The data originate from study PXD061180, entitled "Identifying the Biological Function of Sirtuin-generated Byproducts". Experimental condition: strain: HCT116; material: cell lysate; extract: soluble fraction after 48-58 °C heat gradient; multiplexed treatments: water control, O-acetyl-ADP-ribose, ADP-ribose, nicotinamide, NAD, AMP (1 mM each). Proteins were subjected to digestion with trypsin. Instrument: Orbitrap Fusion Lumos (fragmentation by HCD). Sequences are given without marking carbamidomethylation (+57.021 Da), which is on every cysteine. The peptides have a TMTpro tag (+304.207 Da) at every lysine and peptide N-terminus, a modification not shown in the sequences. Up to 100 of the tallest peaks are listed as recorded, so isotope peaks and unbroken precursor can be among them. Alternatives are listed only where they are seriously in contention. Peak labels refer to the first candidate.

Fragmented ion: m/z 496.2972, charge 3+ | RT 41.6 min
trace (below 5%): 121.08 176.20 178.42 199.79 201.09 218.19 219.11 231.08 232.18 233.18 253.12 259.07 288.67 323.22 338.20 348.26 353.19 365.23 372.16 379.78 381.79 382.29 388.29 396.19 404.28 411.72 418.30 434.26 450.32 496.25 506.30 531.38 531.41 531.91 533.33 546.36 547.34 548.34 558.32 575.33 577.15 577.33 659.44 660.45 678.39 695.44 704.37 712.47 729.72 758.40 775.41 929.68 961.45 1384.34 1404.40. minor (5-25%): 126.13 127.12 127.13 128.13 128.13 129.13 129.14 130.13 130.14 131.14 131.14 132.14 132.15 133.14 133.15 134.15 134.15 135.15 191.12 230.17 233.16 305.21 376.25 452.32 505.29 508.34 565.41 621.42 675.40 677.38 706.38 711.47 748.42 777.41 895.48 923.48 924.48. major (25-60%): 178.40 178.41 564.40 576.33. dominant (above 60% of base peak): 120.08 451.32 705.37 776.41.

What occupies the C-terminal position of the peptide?
Lysine, symbol K.

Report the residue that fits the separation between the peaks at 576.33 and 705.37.
Observed 129.04, residue mass 129.04, matched to glutamate (E).

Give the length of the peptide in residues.
8 residues long.

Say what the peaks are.
451.32 is y1 +K | 564.40 is y2 +L | 711.47 is y3 +F | 376.25 is b1 +A | 505.29 is b2 +E | 576.33 is b3 +A | 705.37 is b4 +E | 776.41 is b5 +A | 923.48 is b6 +F | 558.32 is b3-H2O | 758.40 is b5-H2O | 348.26 is a1 | 548.34 is a3 | 677.38 is a4 | 748.42 is a5 | 895.48 is a6 | 191.12 is internal AF-CO | 201.09 is internal EA | 219.11 is internal AF | 120.08 is F immonium | 305.21 is whole tag | 126.13 is reporter | 127.12 is reporter | 127.13 is reporter | 128.13 is reporter | 128.13 is reporter | 129.13 is reporter | 129.14 is reporter | 130.13 is reporter | 130.14 is reporter | 131.14 is reporter | 131.14 is reporter | 132.14 is reporter | 132.15 is reporter | 133.14 is reporter | 133.15 is reporter | 134.15 is reporter | 134.15 is reporter | 135.15 is reporter | 121.08 is F immonium M+1 | 452.32 is y1 M+1 | 506.30 is b2 M+1 | 565.41 is y2 M+1 | 577.33 is b3 M+1 | 678.39 is a4 M+1 | 706.38 is b4 M+1 | 712.47 is y3 M+1 | 777.41 is b5 M+1 | 924.48 is b6 M+1

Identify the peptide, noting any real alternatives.
AEAEAFLK
Conf.: almost certain

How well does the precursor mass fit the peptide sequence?
The theoretical value, m/z 496.2969, yields a relative error of +0.6 ppm.